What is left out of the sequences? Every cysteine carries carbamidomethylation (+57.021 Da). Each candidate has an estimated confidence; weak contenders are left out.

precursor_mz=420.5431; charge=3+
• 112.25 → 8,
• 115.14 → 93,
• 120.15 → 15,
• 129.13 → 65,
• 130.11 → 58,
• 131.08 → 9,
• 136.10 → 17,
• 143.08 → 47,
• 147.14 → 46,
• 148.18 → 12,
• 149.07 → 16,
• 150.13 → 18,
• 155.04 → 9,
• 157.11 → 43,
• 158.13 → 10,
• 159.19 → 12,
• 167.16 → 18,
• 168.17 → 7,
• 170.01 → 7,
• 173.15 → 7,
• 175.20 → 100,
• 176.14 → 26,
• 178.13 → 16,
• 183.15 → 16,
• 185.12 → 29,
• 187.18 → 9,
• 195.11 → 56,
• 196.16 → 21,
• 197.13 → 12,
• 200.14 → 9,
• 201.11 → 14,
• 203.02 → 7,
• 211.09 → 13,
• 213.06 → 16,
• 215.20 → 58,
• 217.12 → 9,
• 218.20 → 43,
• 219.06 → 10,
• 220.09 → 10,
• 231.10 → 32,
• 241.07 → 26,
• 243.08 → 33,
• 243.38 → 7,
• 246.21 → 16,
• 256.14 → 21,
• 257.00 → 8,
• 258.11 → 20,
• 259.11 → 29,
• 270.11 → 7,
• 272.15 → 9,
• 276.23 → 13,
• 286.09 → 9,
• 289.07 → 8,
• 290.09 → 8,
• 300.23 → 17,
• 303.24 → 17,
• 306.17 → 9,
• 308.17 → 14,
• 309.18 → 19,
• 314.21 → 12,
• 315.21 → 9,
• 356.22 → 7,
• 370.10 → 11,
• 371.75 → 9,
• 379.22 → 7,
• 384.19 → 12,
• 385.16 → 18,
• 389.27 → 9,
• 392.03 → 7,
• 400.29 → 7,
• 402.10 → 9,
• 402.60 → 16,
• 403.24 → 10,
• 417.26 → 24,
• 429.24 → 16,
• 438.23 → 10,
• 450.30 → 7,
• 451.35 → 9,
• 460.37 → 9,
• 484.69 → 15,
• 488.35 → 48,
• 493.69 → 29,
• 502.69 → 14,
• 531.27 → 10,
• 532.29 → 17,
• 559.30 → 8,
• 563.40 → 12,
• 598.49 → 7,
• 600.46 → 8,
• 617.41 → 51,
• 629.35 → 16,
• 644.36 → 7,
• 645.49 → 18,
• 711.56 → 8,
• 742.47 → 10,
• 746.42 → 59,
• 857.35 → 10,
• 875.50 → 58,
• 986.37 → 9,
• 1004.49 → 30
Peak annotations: y1+ +R (175.20); y2+ +K (303.24); y3+ +N (417.26); y4+ +A (488.35); y5+ +E (617.41); y5++ (309.18); y6+ +E (746.42); y7+ +E (875.50); y7++ (438.23); y8+ +E (1004.49); y8++ (502.69); y9++ +L (559.30); b2+ +AA (143.08); b3+ +L (256.14); b4+ +E (385.16); y1-H2O+ (157.11); y3-NH3+ (400.29); a2+ (115.14)
Possible identities:
* AALEEEEANKR | 99%
Mods: none
Mass error: -6.2 ppm
Share of listed intensity explained: 34%
Cleavages seen: 9 of 10
Species: Prymnesium parvum
Measured neutral mass: 1258.607 Da

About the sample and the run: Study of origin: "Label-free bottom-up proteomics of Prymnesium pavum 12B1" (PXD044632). Sample origin: Prymnesium parvum. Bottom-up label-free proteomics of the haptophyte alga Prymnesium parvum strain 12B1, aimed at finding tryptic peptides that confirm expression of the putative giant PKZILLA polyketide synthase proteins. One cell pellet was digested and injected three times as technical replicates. The sample: strain: 12B1; material: lyophilized cell pellet; extract: tryptic peptides (urea/SDS lysate). Protease: trypsin. Mass spectrometer Orbitrap Fusion, fragmentation HCD. Fragment masses are of low resolution, good to about 0.5 m/z.